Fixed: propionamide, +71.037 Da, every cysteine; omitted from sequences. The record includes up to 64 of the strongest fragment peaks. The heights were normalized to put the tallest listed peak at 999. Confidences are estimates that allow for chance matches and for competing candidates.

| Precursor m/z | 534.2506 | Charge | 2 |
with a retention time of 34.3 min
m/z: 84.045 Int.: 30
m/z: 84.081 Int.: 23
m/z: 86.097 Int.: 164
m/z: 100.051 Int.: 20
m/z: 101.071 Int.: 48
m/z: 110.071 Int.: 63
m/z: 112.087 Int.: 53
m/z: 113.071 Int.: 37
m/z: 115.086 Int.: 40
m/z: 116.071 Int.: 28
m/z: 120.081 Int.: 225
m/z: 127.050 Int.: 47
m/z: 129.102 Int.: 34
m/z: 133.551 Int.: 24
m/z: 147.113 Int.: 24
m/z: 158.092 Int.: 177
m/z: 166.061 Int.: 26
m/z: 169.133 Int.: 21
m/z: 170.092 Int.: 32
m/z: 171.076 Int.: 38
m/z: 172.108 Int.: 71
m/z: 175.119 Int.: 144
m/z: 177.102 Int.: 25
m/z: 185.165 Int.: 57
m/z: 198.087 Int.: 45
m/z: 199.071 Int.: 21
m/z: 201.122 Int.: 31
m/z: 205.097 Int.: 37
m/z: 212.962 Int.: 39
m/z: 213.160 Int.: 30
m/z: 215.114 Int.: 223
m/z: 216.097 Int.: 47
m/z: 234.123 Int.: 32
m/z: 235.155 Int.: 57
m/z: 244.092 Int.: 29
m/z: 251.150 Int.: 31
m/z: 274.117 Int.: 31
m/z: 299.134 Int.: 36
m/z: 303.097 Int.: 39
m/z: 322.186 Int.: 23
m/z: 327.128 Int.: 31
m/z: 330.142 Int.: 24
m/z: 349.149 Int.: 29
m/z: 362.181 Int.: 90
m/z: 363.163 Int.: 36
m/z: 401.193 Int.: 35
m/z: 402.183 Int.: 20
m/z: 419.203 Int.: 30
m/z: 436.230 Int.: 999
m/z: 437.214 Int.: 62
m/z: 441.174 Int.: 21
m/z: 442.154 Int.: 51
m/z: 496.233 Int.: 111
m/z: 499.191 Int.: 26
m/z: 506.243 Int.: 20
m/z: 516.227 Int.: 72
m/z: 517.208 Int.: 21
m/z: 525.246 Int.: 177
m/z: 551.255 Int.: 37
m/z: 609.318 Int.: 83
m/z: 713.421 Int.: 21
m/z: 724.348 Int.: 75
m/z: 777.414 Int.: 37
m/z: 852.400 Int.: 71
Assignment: QSGADICFR - 0.99
Modifications: only the fixed ones
Molecular formula: C44H70N14O15S
Error: +0.1 ppm
Intensity explained: 37%
Backbone bonds with an ion: 6 of 8
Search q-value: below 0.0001
Protein: Renalase, FAD dependent amine oxidase (RNLS, A0AAA9RSY3)
Position in protein: 187-195
Precursor neutral mass: 1066.487 Da
Annotation: 175.119 y1; 322.186 y2; 496.233 y3; 609.318 y4; 724.348 y5; 852.400 y7; 216.097 b2; 158.092 y1-NH3; 198.087 b2-H2O; 199.071 b2-NH3; 327.128 b4-NH3; 441.174 b5-H2O; 442.154 b5-NH3; 101.071 a1; 525.246 parent-H2O²⁺; 244.092 internal GAD; 84.045 Imm-Q-NH3; 86.097 Imm-L/I; 112.087 Imm-R-NH3; 120.081 Imm-F

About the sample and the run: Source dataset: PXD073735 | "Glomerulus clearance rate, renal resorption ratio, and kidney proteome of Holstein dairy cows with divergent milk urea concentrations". Biological source: Bos taurus. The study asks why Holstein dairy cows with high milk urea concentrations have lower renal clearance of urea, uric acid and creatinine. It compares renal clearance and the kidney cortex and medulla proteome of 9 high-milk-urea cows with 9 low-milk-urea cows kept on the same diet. Experimental condition: strain: German Holstein; material: kidney cortex and medulla; medium: total mixed ration, 15% crude protein. Protein cleavage by trypsin. The mass spectrometer was Q Exactive HF.